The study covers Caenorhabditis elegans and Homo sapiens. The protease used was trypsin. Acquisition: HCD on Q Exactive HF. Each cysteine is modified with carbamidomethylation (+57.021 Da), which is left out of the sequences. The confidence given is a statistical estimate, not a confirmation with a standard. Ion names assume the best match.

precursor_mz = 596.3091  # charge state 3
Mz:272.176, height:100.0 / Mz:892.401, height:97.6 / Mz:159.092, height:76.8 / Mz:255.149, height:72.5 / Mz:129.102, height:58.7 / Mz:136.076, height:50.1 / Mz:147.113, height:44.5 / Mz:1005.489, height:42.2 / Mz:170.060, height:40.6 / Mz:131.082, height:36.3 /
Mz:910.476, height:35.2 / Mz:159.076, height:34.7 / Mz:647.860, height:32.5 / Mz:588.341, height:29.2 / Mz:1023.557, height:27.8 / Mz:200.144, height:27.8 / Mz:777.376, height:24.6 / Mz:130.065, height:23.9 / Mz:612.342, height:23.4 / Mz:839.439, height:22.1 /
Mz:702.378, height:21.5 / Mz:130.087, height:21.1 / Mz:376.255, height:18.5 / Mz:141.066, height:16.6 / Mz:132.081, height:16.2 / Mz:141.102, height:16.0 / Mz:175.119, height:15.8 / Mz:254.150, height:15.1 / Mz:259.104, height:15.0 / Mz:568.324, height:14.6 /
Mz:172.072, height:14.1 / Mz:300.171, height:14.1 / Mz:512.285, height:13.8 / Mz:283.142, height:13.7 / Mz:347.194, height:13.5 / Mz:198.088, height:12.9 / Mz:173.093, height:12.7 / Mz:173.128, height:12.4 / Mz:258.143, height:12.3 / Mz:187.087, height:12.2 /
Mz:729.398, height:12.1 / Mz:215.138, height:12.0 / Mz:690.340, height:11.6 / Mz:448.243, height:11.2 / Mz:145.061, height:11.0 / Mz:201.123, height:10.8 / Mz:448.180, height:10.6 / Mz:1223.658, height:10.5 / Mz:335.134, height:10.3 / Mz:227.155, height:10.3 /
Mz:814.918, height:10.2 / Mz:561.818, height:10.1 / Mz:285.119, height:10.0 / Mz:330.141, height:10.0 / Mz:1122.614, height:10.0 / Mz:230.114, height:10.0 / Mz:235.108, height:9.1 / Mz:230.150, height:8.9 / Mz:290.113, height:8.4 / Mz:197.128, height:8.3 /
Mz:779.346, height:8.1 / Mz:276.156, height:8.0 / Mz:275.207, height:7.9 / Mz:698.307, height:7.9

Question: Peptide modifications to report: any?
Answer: None to report.

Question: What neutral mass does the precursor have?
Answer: Mass (neutral) 1785.905 Da, computed as (m/z − 1.00728) × 3.

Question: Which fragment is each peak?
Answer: 129.102 y1-H2O, 136.076 immonium Y, 147.113 y1, 131.082 a2, 910.476 y8, 159.076 b2, 647.860 y12^2+, 588.341 y5, 1023.557 y9, 612.342 y11^2+, 839.439 y7, 702.378 y6, 130.087 y1-NH3, 376.255 y3, 141.066 b2-H2O, 259.104 internal SGN, 512.285 y9^2+, 198.088 b3-H2O, 729.398 y13^2+, 335.134 internal GNY, 814.918 y15^2+, 561.818 y10^2+, 330.141 b4, 1122.614 y10, 275.207 y2

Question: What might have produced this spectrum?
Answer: ASGNYATVIAHNPDTKK - 99%
Probably mixed in: WLDSNQTAEK [z=2] - 276.156 y2, 300.171 b2, 347.194 y3, 448.243 y4, 690.340 y6, 777.376 y7, 892.401 y8, 1005.489 y9